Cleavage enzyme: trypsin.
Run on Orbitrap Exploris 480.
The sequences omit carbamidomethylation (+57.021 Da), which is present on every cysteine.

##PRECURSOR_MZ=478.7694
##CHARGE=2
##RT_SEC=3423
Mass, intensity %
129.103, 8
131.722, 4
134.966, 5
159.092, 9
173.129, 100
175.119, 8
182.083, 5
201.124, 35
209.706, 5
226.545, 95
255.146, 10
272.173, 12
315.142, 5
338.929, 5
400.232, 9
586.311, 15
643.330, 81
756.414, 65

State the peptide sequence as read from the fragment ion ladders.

The precursor ion at m/z 478.7694 carries charge 2+, so its neutral mass is 955.524 Da.

y ions in order from the C-terminus, measured from water plus a proton (19.018):
y1 175.119: +156.101 = R
y2 272.173: +97.054 = P
y3 400.232: +128.059 = Q
y4 586.311: +186.079 = W
y5 643.330: +57.019 = G
y6 756.414: +113.084 = L/I
The gap from the last y ion to the whole peptide (MH+) is 200.12, which corresponds to perhaps L/I + S, or T + V (order unknown)

These steps get as far as [200.12 Da]LGWQPR, leaving the gaps open. L stands for leucine or isoleucine, which have the same mass.

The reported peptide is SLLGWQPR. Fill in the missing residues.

SL weighs 200.116, for the gap of 200.12.
Peptide mass: 955.524 Da (calculated).

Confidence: confident, 99%
Interpreted peaks:
- 175.119: y1
- 272.173: y2
- 400.232: y3
- 586.311: y4
- 643.330: y5
- 756.414: y6
- 201.124: b2
- 255.146: y2-NH3
- 173.129: a2
- 159.092: Imm-W